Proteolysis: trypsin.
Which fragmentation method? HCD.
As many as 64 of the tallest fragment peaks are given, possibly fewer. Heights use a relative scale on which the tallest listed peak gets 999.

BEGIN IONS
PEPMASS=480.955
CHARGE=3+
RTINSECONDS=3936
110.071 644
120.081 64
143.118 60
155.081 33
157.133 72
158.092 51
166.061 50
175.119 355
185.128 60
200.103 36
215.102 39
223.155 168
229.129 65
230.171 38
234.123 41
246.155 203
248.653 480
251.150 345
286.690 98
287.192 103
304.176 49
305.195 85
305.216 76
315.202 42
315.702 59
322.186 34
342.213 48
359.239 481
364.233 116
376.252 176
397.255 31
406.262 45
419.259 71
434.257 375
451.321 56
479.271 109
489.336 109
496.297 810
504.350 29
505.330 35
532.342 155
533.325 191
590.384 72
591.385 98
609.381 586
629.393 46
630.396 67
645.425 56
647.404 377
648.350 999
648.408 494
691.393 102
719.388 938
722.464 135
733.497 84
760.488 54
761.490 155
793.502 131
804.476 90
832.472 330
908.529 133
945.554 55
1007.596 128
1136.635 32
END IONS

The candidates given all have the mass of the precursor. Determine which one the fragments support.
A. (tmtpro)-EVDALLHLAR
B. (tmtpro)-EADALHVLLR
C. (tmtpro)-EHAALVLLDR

Candidate A, (tmtpro)-EVDALLHLAR. Tally of matched b and y ions: 18 for A, 3 for B and 3 for C.

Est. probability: 0.99
Explained peaks: 648.35 is b3 | 719.39 is b4 | 496.30 is y4 | 110.07 is imm(H) | 609.38 is y5 | 359.24 is y3 | 248.65 is y4++ | 434.26 is b1 | 175.12 is y1 | 251.15 is LH internal | 832.47 is b5 | 246.16 is y2 | 533.33 is b2 | 223.16 is LH-CO internal | 722.46 is y6 | 908.53 is y8 | 793.50 is y7 | 1007.60 is y9 | 364.23 is LLH internal | 479.27 is y4-NH3 | 691.39 is a4 | 804.48 is a5 | 305.20 is y5++ | 305.22 is whole tag | 157.13 is AL-CO internal | 229.13 is y2-NH3 | 185.13 is AL internal | 945.55 is b6 | 158.09 is y1-NH3 | 342.21 is y3-NH3 | 406.26 is a1 | 215.10 is VD internal | 505.33 is a2 | 322.19 is HLA internal | 397.26 is y7++